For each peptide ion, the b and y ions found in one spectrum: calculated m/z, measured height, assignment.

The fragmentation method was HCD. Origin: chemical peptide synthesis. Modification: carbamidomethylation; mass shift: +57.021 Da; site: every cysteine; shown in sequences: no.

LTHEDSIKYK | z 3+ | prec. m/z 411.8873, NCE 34
(147.113, 568) "y1"
(215.139, 128) "b2"
(219.639, 46) "y3 2+"
(276.181, 49) "y4 2+"
(298.637, 26) "b5 2+"
(310.176, 917) "y2"
(319.697, 167) "y5 2+"
(352.198, 194) "b3"
(377.211, 30) "y6 2+"
(438.271, 535) "y3"
(441.732, 54) "y7 2+"
(481.241, 44) "b4"
(510.261, 999) "y8 2+"
(544.275, 70) "b9 2+"
(551.355, 68) "y4"
(560.785, 391) "y9 2+"
(596.267, 82) "b5"
(638.387, 141) "y5"
(683.299, 221) "b6"
(753.414, 191) "y6"
(796.384, 39) "b7"
(882.457, 382) "y7"

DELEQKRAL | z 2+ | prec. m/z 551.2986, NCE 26
(132.102, 10) "y1"
(203.139, 28) "y2"
(245.077, 585) "b2"
(308.200, 28) "y5 2+"
(358.161, 234) "b3"
(359.240, 220) "y3"
(372.722, 106) "y6 2+"
(429.264, 999) "y7 2+"
(450.233, 212) "b7 2+"
(485.751, 184) "b8 2+"
(487.203, 146) "b4"
(487.335, 243) "y4"
(493.785, 715) "y8 2+"
(615.262, 37) "b5"
(615.394, 490) "y5"
(743.357, 7) "b6"
(744.436, 553) "y6"
(857.520, 257) "y7"
(899.458, 14) "b7"

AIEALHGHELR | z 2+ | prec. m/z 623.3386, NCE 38
(175.119, 385) "y1"
(185.128, 611) "b2"
(288.203, 445) "y2"
(314.171, 469) "b3"
(374.696, 526) "y6 2+"
(385.208, 271) "b4"
(417.246, 50) "y3"
(431.238, 89) "y7 2+"
(466.757, 39) "y8 2+"
(498.292, 33) "b5"
(531.278, 55) "y9 2+"
(554.305, 228) "y4"
(611.326, 999) "y5"
(692.373, 34) "b7"
(748.385, 942) "y6"
(861.469, 381) "y7"
(932.506, 367) "y8"
(1061.549, 500) "y9"

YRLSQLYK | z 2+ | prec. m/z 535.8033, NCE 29
(147.113, 539) "y1"
(310.176, 481) "y2"
(320.172, 49) "b2"
(324.677, 88) "b5 2+"
(381.219, 66) "b6 2+"
(423.260, 65) "y3"
(520.288, 41) "b4"
(551.319, 11) "y4"
(638.351, 17) "y5"
(648.346, 494) "b5"
(751.435, 98) "y6"
(761.430, 999) "b6"
(924.494, 583) "b7"

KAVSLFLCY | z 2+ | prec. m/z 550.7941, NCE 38
(182.081, 665) "y1"
(200.139, 50) "b2"
(299.208, 232) "b3"
(342.112, 999) "y2"
(386.240, 87) "b4"
(455.196, 35) "y3"
(499.324, 406) "b5"
(646.392, 828) "b6"
(759.476, 354) "b7"
(919.507, 41) "b8"

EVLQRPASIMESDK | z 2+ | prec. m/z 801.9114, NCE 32
(147.113, 726) "y1"
(229.118, 336) "b2"
(262.140, 719) "y2"
(342.202, 51) "b3"
(349.172, 999) "y3"
(441.246, 40) "b8 2+"
(470.261, 33) "b4"
(478.214, 395) "y4"
(497.788, 62) "b9 2+"
(609.255, 475) "y5"
(626.362, 372) "b5"
(631.314, 90) "y11 2+"
(687.856, 249) "y12 2+"
(722.339, 91) "y6"
(737.390, 264) "y13 2+"
(794.452, 112) "b7"
(809.371, 129) "y7"
(881.484, 277) "b8"
(977.461, 387) "y9"
(994.568, 631) "b9"
(1125.609, 520) "b10"
(1133.562, 115) "y10"
(1254.651, 837) "b11"
(1261.620, 100) "y11"
(1341.683, 277) "b12"
(1374.705, 172) "y12"
(1456.710, 789) "b13"

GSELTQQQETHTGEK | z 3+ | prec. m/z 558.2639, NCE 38
(145.061, 648) "b2"
(147.113, 999) "y1"
(274.103, 580) "b3"
(333.177, 495) "y3"
(434.225, 933) "y4"
(571.283, 350) "y5"
(643.802, 385) "y11 2+"
(672.331, 470) "y6"
(801.374, 764) "y7"
(929.432, 471) "y8"
(1057.491, 327) "y9"

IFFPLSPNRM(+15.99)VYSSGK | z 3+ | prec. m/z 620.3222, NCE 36
(147.113, 245) "y1"
(204.134, 386) "y2"
(261.160, 999) "b2"
(291.166, 364) "y3"
(378.198, 374) "y4"
(541.262, 219) "y5"
(577.785, 152) "y10 2+"
(621.301, 386) "y11 2+"
(640.330, 50) "y6"
(677.843, 235) "y12 2+"
(726.369, 556) "y13 2+"
(799.903, 166) "y14 2+"
(873.438, 19) "y15 2+"
(1154.562, 104) "y10"
(1241.594, 140) "y11"

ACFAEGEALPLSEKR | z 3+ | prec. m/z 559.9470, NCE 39
(175.119, 195) "y1"
(232.075, 323) "b2"
(260.148, 7) "y4 2+"
(303.214, 233) "y2"
(316.690, 10) "y5 2+"
(365.216, 181) "y6 2+"
(379.143, 118) "b3"
(421.758, 21) "y7 2+"
(432.257, 28) "y3"
(450.181, 22) "b4"
(457.277, 6) "y8 2+"
(519.289, 201) "y4"
(521.798, 4) "y9 2+"
(550.309, 10) "y10 2+"
(579.223, 13) "b5"
(614.830, 6) "y11 2+"
(632.373, 129) "y5"
(636.245, 10) "b6"
(650.349, 6) "y12 2+"
(723.883, 4) "y13 2+"
(729.425, 999) "y6"
(765.287, 24) "b7"
(836.324, 6) "b8"
(842.509, 110) "y7"
(913.547, 119) "y8"
(1042.589, 26) "y9"
(1099.611, 88) "y10"
(1228.653, 39) "y11"
(1299.690, 9) "y12"

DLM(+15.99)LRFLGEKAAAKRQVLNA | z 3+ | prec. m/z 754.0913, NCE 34
(204.098, 679) "y2"
(229.118, 787) "b2"
(317.182, 172) "y3"
(376.154, 255) "b3"
(450.275, 80) "y8 2+"
(453.249, 93) "b7 2+"
(481.760, 66) "b8 2+"
(485.793, 130) "y9 2+"
(521.312, 298) "y10 2+"
(585.359, 309) "y11 2+"
(610.329, 147) "b10 2+"
(645.339, 250) "b5"
(645.847, 463) "b11 2+"
(649.881, 195) "y12 2+"
(678.391, 89) "y13 2+"
(681.366, 229) "b12 2+"
(700.410, 443) "y6"
(792.407, 243) "b6"
(828.505, 557) "y7"
(899.542, 875) "y8"
(905.491, 339) "b7"
(962.513, 303) "b8"
(970.579, 999) "y9"
(972.546, 273) "b17 2+"
(1041.616, 779) "y10"
(1091.555, 569) "b9"